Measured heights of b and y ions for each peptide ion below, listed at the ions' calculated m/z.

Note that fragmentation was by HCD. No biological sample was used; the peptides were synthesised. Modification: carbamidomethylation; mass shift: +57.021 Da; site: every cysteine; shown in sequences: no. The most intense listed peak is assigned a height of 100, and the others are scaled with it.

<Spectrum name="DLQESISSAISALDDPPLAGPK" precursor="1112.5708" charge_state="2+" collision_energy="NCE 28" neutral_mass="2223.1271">
<peak_mz>229.118 244.166 301.187 357.177 372.224 486.219 573.251 582.361 679.414 686.336 773.368 794.441 860.400 909.468 931.437 998.515 1022.552 1044.521 1093.589 1131.553 1180.621 1202.590 1293.705 1315.674 1364.742 1451.774 1538.806</peak_mz>
<intensity>4 5 18 9 11 12 13 4 100 10 13 16 4 25 10 3 29 14 23 4 61 2 24 2 9 6 8</intensity>
<ann>"b2" "y2" "y3" "b3" "y4" "b4" "b5" "y6" "y7" "b6" "b7" "y8" "b8" "y9" "b9" "y20^2" "y10" "b10" "y11" "b11" "y12" "b12" "y13" "b13" "y14" "y15" "y16"</ann>
</Spectrum>

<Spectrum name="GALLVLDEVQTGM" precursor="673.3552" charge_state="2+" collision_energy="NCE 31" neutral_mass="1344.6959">
<peak_mz>150.058 207.080 242.150 308.127 355.234 436.186 454.302 535.254 567.386 664.297 682.413 811.456 892.408 910.524 991.477</peak_mz>
<intensity>62 61 100 48 78 31 62 7 14 3 6 18 6 11 3</intensity>
<ann>"y1" "y2" "b3" "y3" "b4" "y4" "b5" "y5" "b6" "y6" "b7" "b8" "y8" "b9" "y9"</ann>
</Spectrum>

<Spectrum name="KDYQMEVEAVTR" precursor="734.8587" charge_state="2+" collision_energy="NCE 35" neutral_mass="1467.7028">
<peak_mz>175.119 244.129 276.167 375.235 407.193 446.272 535.251 575.315 666.292 674.383 795.334 803.426 894.403 934.466 1023.445 1062.525 1094.482 1225.588 1340.615</peak_mz>
<intensity>33 31 13 9 17 42 5 33 4 49 6 64 3 100 3 41 3 45 38</intensity>
<ann>"y1" "b2" "y2" "y3" "b3" "y4" "b4" "y5" "b5" "y6" "b6" "y7" "b7" "y8" "b8" "y9" "b9" "y10" "y11"</ann>
</Spectrum>

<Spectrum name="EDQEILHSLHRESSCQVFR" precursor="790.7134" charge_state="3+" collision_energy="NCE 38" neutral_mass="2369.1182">
<peak_mz>175.119 245.077 322.187 373.135 502.178 584.780 615.262 653.309 709.345 709.852 753.368 796.377 821.897 878.439 883.409 934.981 999.502 1012.452 1063.532</peak_mz>
<intensity>60 13 11 30 19 7 8 23 10 17 69 12 100 88 21 40 17 26 11</intensity>
<ann>"y1" "b2" "y2" "b3" "b4" "y9^2" "b5" "y10^2" "y5" "y11^2" "y12^2" "y6" "y13^2" "y14^2" "y7" "y15^2" "y16^2" "y8" "y17^2"</ann>
</Spectrum>

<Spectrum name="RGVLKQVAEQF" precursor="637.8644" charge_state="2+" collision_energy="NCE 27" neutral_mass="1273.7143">
<peak_mz>166.086 294.145 313.198 391.256 423.187 426.282 426.774 491.296 494.225 554.377 555.325 593.293 682.436 781.504 852.541 981.584</peak_mz>
<intensity>13 39 9 9 9 30 9 30 9 26 100 4 22 35 35 52</intensity>
<ann>"y1" "y2" "b3" "b7^2" "y3" "b4" "b8^2" "b9^2" "y4" "b5" "b10^2" "y5" "b6" "b7" "b8" "b9"</ann>
</Spectrum>

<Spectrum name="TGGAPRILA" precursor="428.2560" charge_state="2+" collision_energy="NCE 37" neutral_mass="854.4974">
<peak_mz>159.076 203.139 216.098 270.648 285.192 287.135 472.324 540.289 569.377 640.414 653.373 697.436 754.457</peak_mz>
<intensity>54 4 72 4 6 3 5 12 100 14 5 61 69</intensity>
<ann>"b2" "y2" "b3" "b6^2" "y5^2" "b4" "y4" "b6" "y5" "y6" "b7" "y7" "y8"</ann>
</Spectrum>

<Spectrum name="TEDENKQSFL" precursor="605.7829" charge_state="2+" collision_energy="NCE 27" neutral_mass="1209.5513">
<peak_mz>132.102 231.098 279.170 346.124 366.202 466.701 475.167 494.261 540.236 589.210 622.356 736.399 845.364 865.441 932.396 980.468 1079.464 1109.511</peak_mz>
<intensity>22 68 31 20 4 13 7 4 4 7 14 18 18 17 46 100 16 5</intensity>
<ann>"y1" "b2" "y2" "b3" "y3" "b8^2" "b4" "y4" "b9^2" "b5" "y5" "y6" "b7" "y7" "b8" "y8" "b9" "y9"</ann>
</Spectrum>

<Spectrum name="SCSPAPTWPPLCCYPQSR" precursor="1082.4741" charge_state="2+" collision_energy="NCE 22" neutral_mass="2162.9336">
<peak_mz>175.119 248.070 335.102 487.262 503.192 639.292 701.292 810.356 831.382 887.372 915.427 958.943 970.387 984.424 1180.524 1194.561 1277.577 1463.656 1661.756 1677.686</peak_mz>
<intensity>2 2 3 9 9 4 4 2 35 52 32 17 5 2 7 3 100 8 15 3</intensity>
<ann>"y1" "b2" "b3" "y4" "b5" "y10^2" "b7" "y6" "y13^2" "b8" "y15^2" "y16^2" "y7" "b9" "y9" "b11" "y10" "y11" "y13" "b14"</ann>
</Spectrum>